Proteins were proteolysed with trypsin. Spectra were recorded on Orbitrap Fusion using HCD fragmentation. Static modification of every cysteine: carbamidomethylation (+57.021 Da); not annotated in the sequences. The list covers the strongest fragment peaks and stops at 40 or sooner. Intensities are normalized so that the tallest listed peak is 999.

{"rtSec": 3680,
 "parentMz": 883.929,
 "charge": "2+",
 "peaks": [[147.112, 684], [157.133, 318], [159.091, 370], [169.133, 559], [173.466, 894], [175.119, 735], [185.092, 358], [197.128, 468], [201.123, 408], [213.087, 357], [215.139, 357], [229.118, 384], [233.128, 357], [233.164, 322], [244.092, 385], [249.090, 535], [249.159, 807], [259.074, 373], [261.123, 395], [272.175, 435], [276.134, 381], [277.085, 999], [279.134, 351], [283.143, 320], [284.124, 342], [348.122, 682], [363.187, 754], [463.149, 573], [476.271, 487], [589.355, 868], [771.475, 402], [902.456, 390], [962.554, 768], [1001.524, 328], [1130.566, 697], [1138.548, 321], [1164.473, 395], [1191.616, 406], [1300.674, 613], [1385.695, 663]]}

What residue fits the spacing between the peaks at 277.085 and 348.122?
The peaks are 71.037 apart, matching alanine (A) with residue mass 71.037.

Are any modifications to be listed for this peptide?
Yes. Modification list: oxidation on M1.

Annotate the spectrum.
{"147.112": "y(1)", "213.087": "b(2)-CH4SO", "249.090": "a(2)", "259.074": "b(2)-H2O", "277.085": "b(2)", "284.124": "b(3)-CH4SO", "348.122": "b(3)", "363.187": "y(3)", "463.149": "b(4)", "476.271": "y(4)", "589.355": "y(5)", "962.554": "y(8)", "1191.616": "y(10)"}

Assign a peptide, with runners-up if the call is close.
#1 M[+15.9949]EADLDNPYILITDK - 99%

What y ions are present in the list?
y1, y3, y4, y5, y8 and y10.

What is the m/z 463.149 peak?
Peak m/z 463.149 -> b(4): the first 4 residues (MEAD), charge 1+.